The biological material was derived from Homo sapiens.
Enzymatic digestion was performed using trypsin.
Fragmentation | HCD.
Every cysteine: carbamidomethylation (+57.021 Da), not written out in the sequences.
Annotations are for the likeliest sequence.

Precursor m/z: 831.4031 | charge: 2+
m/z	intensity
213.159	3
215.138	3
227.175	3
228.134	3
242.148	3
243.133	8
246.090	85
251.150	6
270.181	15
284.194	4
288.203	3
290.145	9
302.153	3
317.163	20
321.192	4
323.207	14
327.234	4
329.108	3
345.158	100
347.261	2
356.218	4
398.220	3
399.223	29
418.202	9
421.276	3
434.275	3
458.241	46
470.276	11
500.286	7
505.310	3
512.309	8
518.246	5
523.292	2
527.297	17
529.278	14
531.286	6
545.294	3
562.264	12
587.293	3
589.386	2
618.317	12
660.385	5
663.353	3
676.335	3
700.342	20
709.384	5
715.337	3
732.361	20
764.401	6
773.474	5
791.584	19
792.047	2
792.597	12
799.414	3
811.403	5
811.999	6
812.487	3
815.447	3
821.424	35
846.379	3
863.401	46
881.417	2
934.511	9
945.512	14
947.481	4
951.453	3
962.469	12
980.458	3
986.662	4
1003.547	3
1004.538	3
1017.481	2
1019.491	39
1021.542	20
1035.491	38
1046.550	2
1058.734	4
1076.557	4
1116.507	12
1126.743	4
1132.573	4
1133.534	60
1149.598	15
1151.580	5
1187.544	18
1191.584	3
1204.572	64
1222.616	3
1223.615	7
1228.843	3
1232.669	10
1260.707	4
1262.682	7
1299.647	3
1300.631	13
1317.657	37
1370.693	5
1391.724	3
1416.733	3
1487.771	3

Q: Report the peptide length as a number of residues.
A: It has 15 residues.

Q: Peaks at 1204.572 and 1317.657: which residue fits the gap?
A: Measured gap 113.085 versus residue mass 113.084: a match to leucine or isoleucine (L/I).

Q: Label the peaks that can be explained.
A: 290.145 y2 +DR, 418.202 y3 +Q, 531.286 y4 +L, 618.317 y5 +S, 732.361 y6 +N, 863.401 y7 +M, 962.469 y8 +V, 1019.491 y9 +G, 1133.534 y10 +N, 1204.572 y11 +A, 1317.657 y12 +L, 1416.733 y13 +V, 1487.771 y14 +A, 246.090 b2 +[+43.0058]-MA, 345.158 b3 +V, 458.241 b4 +L, 529.278 b5 +A, 700.342 b7 +NG, 799.414 b8 +V, 715.337 y6-NH3, 846.379 y7-NH3, 1116.507 y10-NH3, 1187.544 y11-NH3, 1299.647 y12-H2O, 1300.631 y12-NH3, 317.163 a3, 213.159 internal VL, 242.148 internal LQ, 284.194 internal AVL

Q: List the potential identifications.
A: [+43.0058]-MAVLANGVMNSLQDR - 99%

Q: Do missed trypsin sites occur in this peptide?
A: None.

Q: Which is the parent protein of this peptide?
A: ADP-ribosylation factor GTPase-activating protein 2 (ARFGAP2, Q8N6H7), residues 503 to 517.